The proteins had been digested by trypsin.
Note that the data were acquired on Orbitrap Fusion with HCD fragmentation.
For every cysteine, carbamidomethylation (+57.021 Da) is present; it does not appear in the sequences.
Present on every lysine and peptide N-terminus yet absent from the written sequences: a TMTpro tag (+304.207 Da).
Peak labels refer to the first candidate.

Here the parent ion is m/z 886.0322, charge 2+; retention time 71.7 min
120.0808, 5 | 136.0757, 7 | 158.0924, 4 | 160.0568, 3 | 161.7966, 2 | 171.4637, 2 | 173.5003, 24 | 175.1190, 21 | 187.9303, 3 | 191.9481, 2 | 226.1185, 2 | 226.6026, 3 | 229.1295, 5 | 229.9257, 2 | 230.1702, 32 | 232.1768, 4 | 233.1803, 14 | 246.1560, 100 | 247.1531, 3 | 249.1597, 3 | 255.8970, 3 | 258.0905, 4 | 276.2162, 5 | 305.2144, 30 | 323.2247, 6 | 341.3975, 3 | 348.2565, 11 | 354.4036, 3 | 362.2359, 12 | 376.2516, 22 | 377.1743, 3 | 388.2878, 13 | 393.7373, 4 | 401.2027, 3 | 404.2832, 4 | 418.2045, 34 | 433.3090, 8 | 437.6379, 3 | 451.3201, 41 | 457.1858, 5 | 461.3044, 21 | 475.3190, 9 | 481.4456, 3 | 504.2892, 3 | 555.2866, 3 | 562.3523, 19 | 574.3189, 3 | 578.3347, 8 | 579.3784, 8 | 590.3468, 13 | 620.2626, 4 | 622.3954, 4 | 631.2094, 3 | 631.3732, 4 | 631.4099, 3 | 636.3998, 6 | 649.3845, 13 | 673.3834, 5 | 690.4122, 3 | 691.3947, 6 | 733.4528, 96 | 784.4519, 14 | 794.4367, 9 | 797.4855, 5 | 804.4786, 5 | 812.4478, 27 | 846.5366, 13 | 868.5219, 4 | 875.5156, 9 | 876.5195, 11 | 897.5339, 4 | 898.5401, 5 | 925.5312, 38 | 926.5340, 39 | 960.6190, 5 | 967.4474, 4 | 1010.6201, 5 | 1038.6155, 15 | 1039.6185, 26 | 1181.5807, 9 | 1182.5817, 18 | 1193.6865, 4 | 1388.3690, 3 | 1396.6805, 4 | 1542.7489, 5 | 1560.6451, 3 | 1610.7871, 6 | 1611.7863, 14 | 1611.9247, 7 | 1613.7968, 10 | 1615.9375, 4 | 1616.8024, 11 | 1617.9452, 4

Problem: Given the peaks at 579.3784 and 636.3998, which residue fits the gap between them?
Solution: The gap equals 57.0214 and corresponds to glycine (G), which has a residue mass of 57.0215.

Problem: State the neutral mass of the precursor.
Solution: 1770.050 Da [(m/z − 1.00728) × 2].

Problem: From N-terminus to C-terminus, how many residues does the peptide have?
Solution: The peptide has 11 residues.

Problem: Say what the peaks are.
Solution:
136.0757  imm(Y)
305.2144  cleaved tag
362.2359  b1
433.3090  a2
451.3201  y1
461.3044  b2
562.3523  b3
579.3784  y2
631.3732  b4-H2O
636.3998  y3
649.3845  b4
733.4528  y4
784.4519  a5
794.4367  b5-H2O
812.4478  b5
846.5366  y5
897.5339  a6
925.5312  b6
926.5340  b6 13C
1010.6201  a7
1038.6155  b7

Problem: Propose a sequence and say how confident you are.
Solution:
1. GVTSYLLPGQK	very strong